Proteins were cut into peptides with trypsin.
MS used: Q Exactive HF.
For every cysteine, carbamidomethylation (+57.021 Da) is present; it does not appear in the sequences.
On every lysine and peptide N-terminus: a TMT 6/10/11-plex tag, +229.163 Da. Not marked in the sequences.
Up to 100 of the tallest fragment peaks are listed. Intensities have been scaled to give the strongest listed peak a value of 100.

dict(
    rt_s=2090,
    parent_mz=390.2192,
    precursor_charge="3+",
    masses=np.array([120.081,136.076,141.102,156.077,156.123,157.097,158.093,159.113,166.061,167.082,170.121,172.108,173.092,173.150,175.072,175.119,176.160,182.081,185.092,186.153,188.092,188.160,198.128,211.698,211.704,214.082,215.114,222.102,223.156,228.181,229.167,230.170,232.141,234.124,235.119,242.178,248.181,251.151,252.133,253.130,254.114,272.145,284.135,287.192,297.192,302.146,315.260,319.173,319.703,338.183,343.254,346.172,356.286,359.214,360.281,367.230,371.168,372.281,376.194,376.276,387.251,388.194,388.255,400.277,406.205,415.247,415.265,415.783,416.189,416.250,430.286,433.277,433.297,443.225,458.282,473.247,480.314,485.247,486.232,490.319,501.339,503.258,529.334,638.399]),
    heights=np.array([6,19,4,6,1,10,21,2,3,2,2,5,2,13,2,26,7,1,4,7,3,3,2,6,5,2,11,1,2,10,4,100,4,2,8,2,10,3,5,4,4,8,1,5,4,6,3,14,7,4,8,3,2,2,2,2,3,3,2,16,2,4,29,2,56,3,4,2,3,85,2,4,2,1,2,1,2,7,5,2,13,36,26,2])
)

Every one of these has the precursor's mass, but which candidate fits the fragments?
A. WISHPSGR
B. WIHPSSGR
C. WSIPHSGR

B
b and y ion matches: 5 for A, 8 for B and 4 for C.

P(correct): 99%
Peak annotations:
mz,ion
230.17,tag ion
416.25,b1
406.21,y4
503.26,y5
388.26,a1
529.33,b2
175.12,y1
158.09,y1-17
319.17,y3
501.34,a2
215.11,y2-17
157.10,int. PS-28
235.12,int. HP
485.25,y5-18
302.15,y3-17
252.13,y5^2+
486.23,y5-17
388.19,y4-18
185.09,int. PS
232.14,y2
251.15,int. IH
638.40,a3
223.16,int. IH-28
167.08,int. PS-18
175.07,int. SS